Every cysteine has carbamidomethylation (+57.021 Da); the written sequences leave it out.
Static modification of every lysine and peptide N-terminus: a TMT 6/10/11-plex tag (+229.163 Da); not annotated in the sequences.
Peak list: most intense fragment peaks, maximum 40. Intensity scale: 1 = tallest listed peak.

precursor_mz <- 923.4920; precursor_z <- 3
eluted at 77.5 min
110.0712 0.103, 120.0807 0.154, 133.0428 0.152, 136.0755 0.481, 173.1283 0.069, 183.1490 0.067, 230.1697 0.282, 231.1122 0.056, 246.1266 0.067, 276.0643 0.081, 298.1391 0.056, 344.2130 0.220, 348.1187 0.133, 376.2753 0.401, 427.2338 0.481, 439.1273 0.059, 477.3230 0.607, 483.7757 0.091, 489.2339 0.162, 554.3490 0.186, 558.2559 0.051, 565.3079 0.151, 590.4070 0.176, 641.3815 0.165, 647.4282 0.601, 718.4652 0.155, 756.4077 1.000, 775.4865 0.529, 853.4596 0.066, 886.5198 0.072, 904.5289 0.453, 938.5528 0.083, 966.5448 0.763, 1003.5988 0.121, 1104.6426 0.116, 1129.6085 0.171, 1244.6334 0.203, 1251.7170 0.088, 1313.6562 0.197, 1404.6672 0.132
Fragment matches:
376.2753,y1 +K
477.3230,y2 +T
590.4070,y3 +L
647.4282,y4 +G
718.4652,y5 +A
775.4865,y6 +G
904.5289,y7 +E
1003.5988,y8 +V
1104.6426,y9 +T
1251.7170,y10 +F
344.2130,b1 +N
554.3490,b3 +PL
641.3815,b4 +S
756.4077,b5 +D
853.4596,b6 +P
966.5448,b7 +L
1129.6085,b8 +Y
1244.6334,b9 +D
1404.6672,b10 +C
886.5198,y7-H2O
938.5528,a7
276.0643,internal DC
439.1273,internal YDC
489.2339,internal DPLY
120.0807,F immonium
133.0428,C(cam) immonium
136.0755,Y immonium
230.1697,intact tag
Best candidate: NPLSDPLYDCIFTVEGAGLTK
How sure: confident
Runners-up: nothing close
Mods: only the fixed ones | Theoretical neutral mass: 2767.4508 Da | Precursor mass error: +1.2 ppm | Matched intensity: 83% | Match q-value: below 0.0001 | Protein match: Protein-glutamine gamma-glutamyltransferase 2 (Tgm2, P21981) | Organism: Mus musculus | Order not fixed by the main ion series: P2-L3

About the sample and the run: Source species: Mus musculus. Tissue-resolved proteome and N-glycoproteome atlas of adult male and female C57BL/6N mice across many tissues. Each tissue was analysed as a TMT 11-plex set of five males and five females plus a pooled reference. Conditions of this sample: strain: C57BL/6N; sex: male and female mixed in TMT set. Digestion protease: trypsin. Instrument and fragmentation method: Orbitrap Exploris 240, HCD.